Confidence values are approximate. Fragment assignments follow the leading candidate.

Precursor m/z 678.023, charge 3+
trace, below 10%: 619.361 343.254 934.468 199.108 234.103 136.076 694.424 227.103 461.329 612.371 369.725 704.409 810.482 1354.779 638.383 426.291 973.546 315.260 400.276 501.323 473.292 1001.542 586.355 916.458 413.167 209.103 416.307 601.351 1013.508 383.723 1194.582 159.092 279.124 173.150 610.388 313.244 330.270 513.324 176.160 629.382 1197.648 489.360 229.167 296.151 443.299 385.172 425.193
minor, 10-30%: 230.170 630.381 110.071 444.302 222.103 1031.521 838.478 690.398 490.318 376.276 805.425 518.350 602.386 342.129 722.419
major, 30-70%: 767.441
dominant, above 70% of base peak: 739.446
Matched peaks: [(376.276, "y1"), (490.318, "y2"), (619.361, "y3"), (690.398, "y4"), (805.425, "y5"), (934.468, "y6"), (1031.521, "y7"), (1194.582, "y8"), (343.254, "b1"), (444.302, "b2"), (630.381, "b3"), (767.441, "b4"), (838.478, "b5"), (1001.542, "b6"), (473.292, "y2-NH3"), (601.351, "y3-H2O"), (916.458, "y6-H2O"), (1013.508, "y7-H2O"), (426.291, "b2-H2O"), (612.371, "b3-H2O"), (315.260, "a1"), (416.307, "a2"), (602.386, "a3"), (739.446, "a4"), (810.482, "a5"), (973.546, "a6"), (199.108, "int. PE-CO"), (209.103, "int. HA"), (227.103, "int. PE"), (342.129, "int. PED"), (413.167, "int. PEDA"), (425.193, "int. TWH"), (110.071, "imm H"), (136.076, "imm Y"), (159.092, "imm W"), (230.170, "whole tag")]
Best match: (+229.16)-LTWHAYPEDAENK(+229.16), almost certain, 99%
Calculated mass: 2031.0467 Da | Neutral mass: 2031.047 Da

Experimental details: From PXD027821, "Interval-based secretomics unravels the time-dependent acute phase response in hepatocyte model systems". Sample: Homo sapiens. Experimental condition: material: secretome (cell culture supernatant). Digestion was done with trypsin. The data come from Q Exactive.